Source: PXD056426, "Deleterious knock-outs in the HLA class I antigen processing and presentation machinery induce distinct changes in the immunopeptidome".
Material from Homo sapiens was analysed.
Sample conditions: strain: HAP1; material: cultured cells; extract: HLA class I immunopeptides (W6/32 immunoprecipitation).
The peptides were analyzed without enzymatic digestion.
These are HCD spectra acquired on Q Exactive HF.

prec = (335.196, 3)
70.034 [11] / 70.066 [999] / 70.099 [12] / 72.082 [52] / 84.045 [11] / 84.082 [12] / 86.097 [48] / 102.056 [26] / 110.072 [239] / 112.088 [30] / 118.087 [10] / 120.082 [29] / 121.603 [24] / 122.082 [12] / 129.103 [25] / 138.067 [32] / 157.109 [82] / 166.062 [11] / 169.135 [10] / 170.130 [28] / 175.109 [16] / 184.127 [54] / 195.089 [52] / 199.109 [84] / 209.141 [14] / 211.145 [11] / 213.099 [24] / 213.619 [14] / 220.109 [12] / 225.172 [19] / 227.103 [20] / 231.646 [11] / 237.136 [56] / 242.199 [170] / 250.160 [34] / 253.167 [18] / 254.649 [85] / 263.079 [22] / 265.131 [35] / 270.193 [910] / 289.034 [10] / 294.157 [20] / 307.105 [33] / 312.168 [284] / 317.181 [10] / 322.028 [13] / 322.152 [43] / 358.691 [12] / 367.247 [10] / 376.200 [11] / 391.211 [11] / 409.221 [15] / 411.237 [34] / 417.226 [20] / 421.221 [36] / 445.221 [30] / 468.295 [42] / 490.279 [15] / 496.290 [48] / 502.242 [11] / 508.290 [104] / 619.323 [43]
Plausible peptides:
* RLPEPVHGV (0.99)
Elemental formula: C45H74N14O12 | Matched intensity: 83% | Bond coverage: 7 of 8 | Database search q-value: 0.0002 | Protein's organism: Homo sapiens | Stretches of unproven order: R1-L2
Assigned peaks:
118.087 y1 +V
175.109 y2 +G
312.168 y3 +H
411.237 y4 +V
508.290 y5 +P
254.649 y5^2+
270.193 b2 +RL
367.247 b3 +P
184.127 b3^2+
496.290 b4 +E
294.157 y3-18
619.323 y6-18
358.691 y7-18^2+
253.167 b2-17
242.199 a2
468.295 a4
195.089 int(HG)
199.109 int(PE-28)
209.141 int(VH-28)
211.145 int(LP)
227.103 int(PE)
237.136 int(VH)
391.211 int(PVHG)
70.066 P immonium
72.082 V immonium
84.045 E-18 immonium
86.097 L/I immonium
102.056 E immonium
110.072 H immonium
112.088 R-17 immonium